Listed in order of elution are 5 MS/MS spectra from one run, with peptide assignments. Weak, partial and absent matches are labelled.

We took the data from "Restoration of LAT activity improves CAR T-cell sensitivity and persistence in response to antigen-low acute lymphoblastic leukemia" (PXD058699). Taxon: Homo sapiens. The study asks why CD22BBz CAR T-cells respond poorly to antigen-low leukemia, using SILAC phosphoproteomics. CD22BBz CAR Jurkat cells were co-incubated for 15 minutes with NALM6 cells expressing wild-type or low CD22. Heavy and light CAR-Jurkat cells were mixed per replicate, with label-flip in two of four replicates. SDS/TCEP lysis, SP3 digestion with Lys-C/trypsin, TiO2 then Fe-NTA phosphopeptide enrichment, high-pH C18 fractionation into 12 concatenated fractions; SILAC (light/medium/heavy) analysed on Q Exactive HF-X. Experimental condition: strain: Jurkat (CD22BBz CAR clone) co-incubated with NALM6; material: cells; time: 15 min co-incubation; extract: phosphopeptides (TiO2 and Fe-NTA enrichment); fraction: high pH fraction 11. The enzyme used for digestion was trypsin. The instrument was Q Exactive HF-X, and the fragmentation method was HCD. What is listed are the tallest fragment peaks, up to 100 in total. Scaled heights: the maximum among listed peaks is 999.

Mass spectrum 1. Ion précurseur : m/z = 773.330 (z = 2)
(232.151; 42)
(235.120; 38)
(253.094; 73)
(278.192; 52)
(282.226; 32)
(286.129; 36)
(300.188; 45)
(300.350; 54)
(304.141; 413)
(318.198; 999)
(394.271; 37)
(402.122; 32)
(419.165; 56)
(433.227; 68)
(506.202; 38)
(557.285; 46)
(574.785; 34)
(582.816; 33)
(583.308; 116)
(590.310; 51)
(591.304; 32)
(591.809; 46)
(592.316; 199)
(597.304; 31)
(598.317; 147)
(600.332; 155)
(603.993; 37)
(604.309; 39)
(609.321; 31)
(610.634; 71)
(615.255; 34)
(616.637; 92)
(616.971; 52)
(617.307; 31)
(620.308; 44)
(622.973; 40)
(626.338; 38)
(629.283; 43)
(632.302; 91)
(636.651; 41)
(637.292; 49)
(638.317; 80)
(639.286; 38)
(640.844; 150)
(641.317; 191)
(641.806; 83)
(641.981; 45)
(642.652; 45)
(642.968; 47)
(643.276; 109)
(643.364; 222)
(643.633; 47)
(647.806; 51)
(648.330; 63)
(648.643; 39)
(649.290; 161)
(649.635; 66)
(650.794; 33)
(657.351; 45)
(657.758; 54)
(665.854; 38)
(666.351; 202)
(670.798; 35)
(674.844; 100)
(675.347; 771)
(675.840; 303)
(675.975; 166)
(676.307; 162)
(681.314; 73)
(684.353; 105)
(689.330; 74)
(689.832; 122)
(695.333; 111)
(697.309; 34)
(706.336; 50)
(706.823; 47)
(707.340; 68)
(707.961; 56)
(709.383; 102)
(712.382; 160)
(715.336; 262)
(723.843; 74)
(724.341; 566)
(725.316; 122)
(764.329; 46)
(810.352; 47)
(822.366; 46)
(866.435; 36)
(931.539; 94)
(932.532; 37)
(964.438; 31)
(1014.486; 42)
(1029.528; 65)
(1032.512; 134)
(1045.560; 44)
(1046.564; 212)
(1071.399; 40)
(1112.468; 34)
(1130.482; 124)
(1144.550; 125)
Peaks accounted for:
y2 +HR[Label:13C(6)]	318.20
y3 +D	433.23
y5 +PL	643.36
y6 +S[Phospho]	810.35
y8 +SK[Label:2H(4)]	1029.53
y9 +D	1144.55
y11²⁺ +PH	689.83
b3 +S[Phospho]PH	402.12
y2-H2O	300.19
y5-NH3	626.34
y6-H3PO4	712.38
y8-H3PO4	931.54
y9-H3PO4	1046.56
y10-H3PO4²⁺	592.32
y10-H2O²⁺	632.30
y11-H3PO4²⁺	640.84
y11-NH3²⁺	681.31
b3-H3PO4	304.14
b4-H3PO4	419.17
b5-H3PO4	506.20
b6-H3PO4	638.32
b10-H3PO4	1130.48
precursor-H3PO4²⁺	724.34
precursor-H2O²⁺	764.33
Top hit: S[Phospho]PHDSK[Label:2H(4)]S[Phospho]PLDHR[Label:13C(6)]
ID confidence: almost certain, 99%
Modifications: phosphorylation on S1, a SILAC label on K6, phosphorylation on S7 and a heavy SILAC label on R12 | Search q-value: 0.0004 | Residues the ladder does not order: P2-H3, S5-K6, P8-L9, H11-R12

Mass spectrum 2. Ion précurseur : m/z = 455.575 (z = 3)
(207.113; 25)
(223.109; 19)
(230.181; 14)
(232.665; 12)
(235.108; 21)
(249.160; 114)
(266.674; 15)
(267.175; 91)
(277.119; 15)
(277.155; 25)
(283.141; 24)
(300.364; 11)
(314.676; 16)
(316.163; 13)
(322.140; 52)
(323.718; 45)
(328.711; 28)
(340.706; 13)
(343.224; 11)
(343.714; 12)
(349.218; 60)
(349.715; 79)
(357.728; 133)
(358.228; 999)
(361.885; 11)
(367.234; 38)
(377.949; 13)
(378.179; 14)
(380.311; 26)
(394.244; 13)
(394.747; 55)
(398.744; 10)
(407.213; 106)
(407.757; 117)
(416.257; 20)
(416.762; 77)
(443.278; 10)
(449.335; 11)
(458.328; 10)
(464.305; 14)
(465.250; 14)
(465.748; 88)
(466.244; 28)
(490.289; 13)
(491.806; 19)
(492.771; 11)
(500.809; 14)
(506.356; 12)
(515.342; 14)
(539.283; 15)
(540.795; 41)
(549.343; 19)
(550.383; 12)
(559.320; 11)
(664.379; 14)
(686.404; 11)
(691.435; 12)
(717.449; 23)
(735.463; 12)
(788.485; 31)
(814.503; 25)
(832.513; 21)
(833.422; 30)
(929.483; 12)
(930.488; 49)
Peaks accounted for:
y3 +PK[Label:2H(4)]K[Label:2H(4)]	380.31
y8	930.49
y8²⁺	465.75
b3 +SAY	322.14
y4-H3PO4	449.34
y5-H3PO4	550.38
y7-H3PO4	735.46
y8-H3PO4	832.51
y8-H3PO4²⁺	416.76
Top hit: SAYLPGQTS[Phospho]PK[Label:2H(4)]K[Label:2H(4)]
ID confidence: more likely than not, 75%
Lower-ranked matches: SAYLPGQT[Phospho]SPK[Label:2H(4)]K[Label:2H(4)] (less likely, 5%)

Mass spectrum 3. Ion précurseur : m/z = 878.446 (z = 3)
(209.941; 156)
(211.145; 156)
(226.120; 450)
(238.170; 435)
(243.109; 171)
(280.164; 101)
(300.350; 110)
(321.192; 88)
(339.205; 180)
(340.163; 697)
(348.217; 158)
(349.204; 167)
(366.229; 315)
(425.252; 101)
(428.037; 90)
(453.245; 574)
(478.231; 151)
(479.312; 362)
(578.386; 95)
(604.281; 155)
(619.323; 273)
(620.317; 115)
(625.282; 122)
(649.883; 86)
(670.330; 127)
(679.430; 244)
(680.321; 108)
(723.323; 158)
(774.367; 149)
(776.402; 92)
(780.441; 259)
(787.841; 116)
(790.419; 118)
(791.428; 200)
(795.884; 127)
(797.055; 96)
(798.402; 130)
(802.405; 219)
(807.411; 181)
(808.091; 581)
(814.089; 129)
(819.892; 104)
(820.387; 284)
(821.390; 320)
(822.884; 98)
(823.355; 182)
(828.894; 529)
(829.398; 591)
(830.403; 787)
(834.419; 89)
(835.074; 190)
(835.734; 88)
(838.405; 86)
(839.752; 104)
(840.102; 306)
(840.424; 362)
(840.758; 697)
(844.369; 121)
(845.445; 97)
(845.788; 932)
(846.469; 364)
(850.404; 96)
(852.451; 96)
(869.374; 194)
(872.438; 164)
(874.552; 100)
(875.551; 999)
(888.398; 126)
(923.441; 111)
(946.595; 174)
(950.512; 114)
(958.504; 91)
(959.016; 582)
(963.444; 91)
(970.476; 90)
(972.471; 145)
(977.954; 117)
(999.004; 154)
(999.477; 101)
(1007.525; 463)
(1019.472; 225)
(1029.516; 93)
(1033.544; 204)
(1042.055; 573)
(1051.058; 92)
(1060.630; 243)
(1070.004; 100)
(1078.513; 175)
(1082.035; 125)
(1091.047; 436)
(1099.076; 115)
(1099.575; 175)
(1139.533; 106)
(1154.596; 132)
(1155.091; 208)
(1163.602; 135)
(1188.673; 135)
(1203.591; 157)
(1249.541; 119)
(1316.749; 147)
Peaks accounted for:
y2 +SK[Label:2H(4)]	238.17
y3 +Q	366.23
y4 +I	479.31
y5 +V	578.39
y6 +T	679.43
y8 +PV	875.55
y9 +A	946.60
y10 +N	1060.63
y11 +Q	1188.67
y12 +Q	1316.75
y14²⁺ +HQ	791.43
y17²⁺ +PHT	959.02
y19²⁺ +PS[Phospho]	1091.05
b2 +IP	211.15
b3 +Q	339.21
b4 +N	453.25
b12²⁺	723.32
b14²⁺ +QN	844.37
b17²⁺ +APV	977.95
y3-H2O	348.22
y3-NH3	349.20
y12-H2O²⁺	649.88
y17-NH3²⁺	950.51
y19-H3PO4²⁺	1042.06
y19-H2O²⁺	1082.04
y20-H3PO4²⁺	1099.08
y20-NH3²⁺	1139.53
y21-NH3²⁺	1203.59
b3-H2O	321.19
b6-H3PO4	619.32
b18-H2O²⁺	1019.47
a4	425.25
precursor-H3PO4³⁺	845.79
precursor-H2O³⁺	872.44
internal PQ	226.12
internal QN	243.11
internal PQN	340.16
y20-H3PO4²⁺+i	1099.58
Top hit: IPQNPS[Phospho]PHTHQQQNAPVTVIQSK[Label:2H(4)]
ID confidence: highly likely, 95%
Modifications: phosphorylation on S6 and a SILAC label on K23 | Residues the ladder does not order: I1-P2, P5-S6, P7-T9, H10-Q11, P16-V17, S22-K23

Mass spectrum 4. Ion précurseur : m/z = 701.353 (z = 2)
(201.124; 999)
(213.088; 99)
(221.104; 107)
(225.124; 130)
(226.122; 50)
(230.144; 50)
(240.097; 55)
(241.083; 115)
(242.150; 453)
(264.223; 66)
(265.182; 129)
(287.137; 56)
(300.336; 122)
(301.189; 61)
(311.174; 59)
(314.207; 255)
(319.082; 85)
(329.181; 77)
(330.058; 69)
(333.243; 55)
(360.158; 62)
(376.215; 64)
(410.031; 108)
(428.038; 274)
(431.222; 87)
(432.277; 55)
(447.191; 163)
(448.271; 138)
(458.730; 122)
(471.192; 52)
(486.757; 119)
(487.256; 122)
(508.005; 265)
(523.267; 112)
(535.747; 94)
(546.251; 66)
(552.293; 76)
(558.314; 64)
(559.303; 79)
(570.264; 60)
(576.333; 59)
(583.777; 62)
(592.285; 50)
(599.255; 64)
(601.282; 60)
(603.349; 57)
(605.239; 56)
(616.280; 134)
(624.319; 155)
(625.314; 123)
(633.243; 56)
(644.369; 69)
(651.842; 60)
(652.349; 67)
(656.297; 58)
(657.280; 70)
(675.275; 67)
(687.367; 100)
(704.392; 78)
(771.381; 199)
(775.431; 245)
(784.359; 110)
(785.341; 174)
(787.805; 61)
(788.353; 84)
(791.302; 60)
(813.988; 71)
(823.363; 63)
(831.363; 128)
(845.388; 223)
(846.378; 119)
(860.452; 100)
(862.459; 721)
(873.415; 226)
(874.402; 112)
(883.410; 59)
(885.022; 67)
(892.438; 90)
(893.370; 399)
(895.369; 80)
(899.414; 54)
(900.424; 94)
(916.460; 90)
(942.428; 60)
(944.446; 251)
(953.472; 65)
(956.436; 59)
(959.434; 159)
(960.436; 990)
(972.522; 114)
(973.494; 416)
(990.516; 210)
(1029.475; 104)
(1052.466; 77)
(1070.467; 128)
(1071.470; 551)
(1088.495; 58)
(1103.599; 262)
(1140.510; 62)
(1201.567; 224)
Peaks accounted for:
y2 +IK[Label:2H(4)]	264.22
y3 +S[Phospho]	431.22
y4 +D	546.25
y7 +AQQ	873.42
y8 +S	960.44
y9 +Q	1088.50
y10 +I	1201.57
b2 +SI	201.12
b3 +I	314.21
y3-H3PO4	333.24
y4-H3PO4	448.27
y5-H3PO4	576.33
y5-H2O	656.30
y5-NH3	657.28
y6-H3PO4	704.39
y6-H2O	784.36
y6-NH3	785.34
y7-H3PO4	775.43
y8-H3PO4	862.46
y8-H2O	942.43
y9-H3PO4	990.52
y9-NH3	1071.47
y9-H2O²⁺	535.75
y10-H3PO4	1103.60
y10-H2O²⁺	592.29
b9-H2O	953.47
internal IQ	242.15
internal QSA	287.14
internal IQS-H2O	311.17
internal IQS	329.18
Top hit: SIIQSAQQDS[Phospho]IK[Label:2H(4)]
ID confidence: almost certain, 99%
Modifications: phosphorylation on S10 and a SILAC label on K12 | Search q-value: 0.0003 | Residues the ladder does not order: S1-I2, A6-Q8, I11-K12

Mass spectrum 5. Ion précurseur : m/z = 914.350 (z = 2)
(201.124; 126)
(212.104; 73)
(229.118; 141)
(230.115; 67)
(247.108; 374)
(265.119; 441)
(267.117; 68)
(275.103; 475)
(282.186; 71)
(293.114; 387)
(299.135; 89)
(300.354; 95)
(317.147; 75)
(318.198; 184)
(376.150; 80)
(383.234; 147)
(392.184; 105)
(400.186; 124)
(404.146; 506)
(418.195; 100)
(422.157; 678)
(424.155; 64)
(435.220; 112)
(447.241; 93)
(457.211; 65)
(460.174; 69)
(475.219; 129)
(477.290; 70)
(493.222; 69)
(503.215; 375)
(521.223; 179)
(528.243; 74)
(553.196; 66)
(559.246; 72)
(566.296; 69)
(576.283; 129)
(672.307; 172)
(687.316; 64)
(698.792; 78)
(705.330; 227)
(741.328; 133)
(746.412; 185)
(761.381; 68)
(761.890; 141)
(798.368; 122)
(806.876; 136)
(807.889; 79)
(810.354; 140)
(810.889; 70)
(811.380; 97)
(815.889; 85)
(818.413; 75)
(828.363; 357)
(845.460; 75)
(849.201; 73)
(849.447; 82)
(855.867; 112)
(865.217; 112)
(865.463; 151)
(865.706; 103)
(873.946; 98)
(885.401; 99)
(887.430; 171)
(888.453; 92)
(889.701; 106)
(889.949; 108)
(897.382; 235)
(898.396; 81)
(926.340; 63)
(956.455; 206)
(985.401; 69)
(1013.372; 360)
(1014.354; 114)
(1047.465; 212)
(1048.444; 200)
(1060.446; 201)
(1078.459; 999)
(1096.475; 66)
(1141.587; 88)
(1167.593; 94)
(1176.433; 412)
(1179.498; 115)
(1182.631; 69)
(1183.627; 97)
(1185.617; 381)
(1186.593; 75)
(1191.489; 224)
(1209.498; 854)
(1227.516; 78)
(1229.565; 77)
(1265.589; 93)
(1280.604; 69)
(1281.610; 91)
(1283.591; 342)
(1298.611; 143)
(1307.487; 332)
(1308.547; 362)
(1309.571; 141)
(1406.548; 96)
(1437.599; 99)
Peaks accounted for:
y2 +TR[Label:13C(6)]	282.19
y3 +T	383.23
y5 +C[Carbamidomethyl]E	672.31
y7 +SS[Phospho]	926.34
y8 +S	1013.37
y9 +Y	1176.43
y10 +M	1307.49
y11 +V	1406.55
b2 +EY	293.11
b3 +E	422.16
b4 +V	521.22
y6-H3PO4	741.33
y7-H3PO4	828.36
y9-H3PO4	1078.46
y10-H3PO4	1209.50
y12-H3PO4	1437.60
b2-H2O	275.10
b3-H2O	404.15
b4-H2O	503.22
a2	265.12
internal EV-CO	201.12
internal EV	229.12
internal YEV	392.18
Top hit: EYEVMYSSS[Phospho]C[Carbamidomethyl]ETTR[Label:13C(6)]
ID confidence: highly likely, 95%
Modifications: phosphorylation on S9, carbamidomethylation on C10 and a heavy SILAC label on R14 | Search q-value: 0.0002 | Residues the ladder does not order: E1-Y2, S8-S9, C10-E11, T13-R14